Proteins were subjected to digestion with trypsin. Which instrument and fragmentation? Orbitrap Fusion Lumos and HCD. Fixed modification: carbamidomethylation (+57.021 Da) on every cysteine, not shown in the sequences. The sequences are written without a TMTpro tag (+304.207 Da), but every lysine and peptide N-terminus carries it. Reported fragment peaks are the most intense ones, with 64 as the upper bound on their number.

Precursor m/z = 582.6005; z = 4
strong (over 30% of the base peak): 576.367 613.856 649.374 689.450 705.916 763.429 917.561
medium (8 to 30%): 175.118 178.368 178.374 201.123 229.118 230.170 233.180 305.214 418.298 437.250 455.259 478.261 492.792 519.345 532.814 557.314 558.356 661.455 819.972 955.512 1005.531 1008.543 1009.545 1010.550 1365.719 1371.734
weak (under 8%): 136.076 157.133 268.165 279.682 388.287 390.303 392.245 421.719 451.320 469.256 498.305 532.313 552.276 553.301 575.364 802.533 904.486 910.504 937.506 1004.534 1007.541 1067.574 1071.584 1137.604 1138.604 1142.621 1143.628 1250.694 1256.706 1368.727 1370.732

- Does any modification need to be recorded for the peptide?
  None to report.

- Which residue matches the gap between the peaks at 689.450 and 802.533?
  Gap 113.083: leucine or isoleucine (L/I), residue mass 113.084.

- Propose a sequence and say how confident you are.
  1) LTGLLDLALEKDYVR - 0.99

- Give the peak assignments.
  immonium Y 136.076
y1 175.118
int LD-CO 201.123
int LD 229.118
tag ion 305.214
a1 390.303
b1 418.298
y3 437.250
y5^2 492.792
b2 519.345
y4 552.276
y6^2 557.314
b3-H2O 558.356
b3 576.367
y7^2 613.856
y8^2 649.374
a4 661.455
b4 689.450
y9^2 705.916
y10^2 763.429
b5 802.533
y11^2 819.972
b6 917.561

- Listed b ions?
  b1, b2, b3, b4, b5 and b6.

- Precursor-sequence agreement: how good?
  The calculated value is m/z 582.6012, and the resulting error is -1.2 ppm.

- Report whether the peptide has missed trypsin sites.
  missed=1; after K11.